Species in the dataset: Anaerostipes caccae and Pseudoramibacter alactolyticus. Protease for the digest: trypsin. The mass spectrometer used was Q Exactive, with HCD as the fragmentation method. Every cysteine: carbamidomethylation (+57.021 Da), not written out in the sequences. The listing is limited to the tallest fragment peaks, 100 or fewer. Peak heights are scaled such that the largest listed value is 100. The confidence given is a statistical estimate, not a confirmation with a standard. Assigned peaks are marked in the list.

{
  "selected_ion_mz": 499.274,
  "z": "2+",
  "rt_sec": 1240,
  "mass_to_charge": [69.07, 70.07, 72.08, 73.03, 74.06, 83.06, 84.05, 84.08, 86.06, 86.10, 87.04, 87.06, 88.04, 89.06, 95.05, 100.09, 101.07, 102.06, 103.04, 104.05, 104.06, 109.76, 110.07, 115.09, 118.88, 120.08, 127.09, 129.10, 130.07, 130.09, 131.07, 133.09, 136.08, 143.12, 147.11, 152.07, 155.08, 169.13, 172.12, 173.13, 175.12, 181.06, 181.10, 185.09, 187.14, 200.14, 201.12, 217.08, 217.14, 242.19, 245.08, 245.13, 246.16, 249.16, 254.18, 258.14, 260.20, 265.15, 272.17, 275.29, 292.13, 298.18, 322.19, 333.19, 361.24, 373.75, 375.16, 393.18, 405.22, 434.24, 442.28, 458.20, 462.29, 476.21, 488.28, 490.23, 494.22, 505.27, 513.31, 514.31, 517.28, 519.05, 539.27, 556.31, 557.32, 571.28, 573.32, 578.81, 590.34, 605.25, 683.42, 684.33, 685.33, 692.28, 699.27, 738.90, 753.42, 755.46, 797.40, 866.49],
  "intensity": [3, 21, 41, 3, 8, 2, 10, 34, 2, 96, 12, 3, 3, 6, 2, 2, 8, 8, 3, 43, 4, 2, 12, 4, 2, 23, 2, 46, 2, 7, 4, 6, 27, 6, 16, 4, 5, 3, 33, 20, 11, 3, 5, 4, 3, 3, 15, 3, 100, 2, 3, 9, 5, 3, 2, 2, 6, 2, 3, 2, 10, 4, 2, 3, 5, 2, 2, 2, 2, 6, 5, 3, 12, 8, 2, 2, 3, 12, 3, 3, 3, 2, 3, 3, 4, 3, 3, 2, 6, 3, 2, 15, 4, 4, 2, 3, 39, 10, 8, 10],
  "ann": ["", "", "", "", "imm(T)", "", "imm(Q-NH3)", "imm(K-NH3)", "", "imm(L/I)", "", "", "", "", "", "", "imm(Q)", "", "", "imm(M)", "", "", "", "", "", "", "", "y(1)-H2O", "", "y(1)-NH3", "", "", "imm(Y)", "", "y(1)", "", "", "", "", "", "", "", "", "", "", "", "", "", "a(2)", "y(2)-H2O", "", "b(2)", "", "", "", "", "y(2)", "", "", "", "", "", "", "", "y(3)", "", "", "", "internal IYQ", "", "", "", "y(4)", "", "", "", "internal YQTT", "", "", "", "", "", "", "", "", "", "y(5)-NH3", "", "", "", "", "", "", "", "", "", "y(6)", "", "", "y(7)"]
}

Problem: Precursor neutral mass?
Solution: The value is 996.533 Da, the product of (m/z − 1.00728) and 2.

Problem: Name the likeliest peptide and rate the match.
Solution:
1. MIYQTTIK (99%)

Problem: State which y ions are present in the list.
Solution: y1, y2, y3, y4, y6 and y7.

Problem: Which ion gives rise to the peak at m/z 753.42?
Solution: Peak m/z 753.42 -> y(6): the last 6 residues (YQTTIK), charge 1+.

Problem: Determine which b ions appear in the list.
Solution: b2.

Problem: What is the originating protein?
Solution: PTS system, glucitol/sorbitol-specific, IIA component (ANACAC_00267, B0M9P5, Anaerostipes caccae), residues 1 to 8.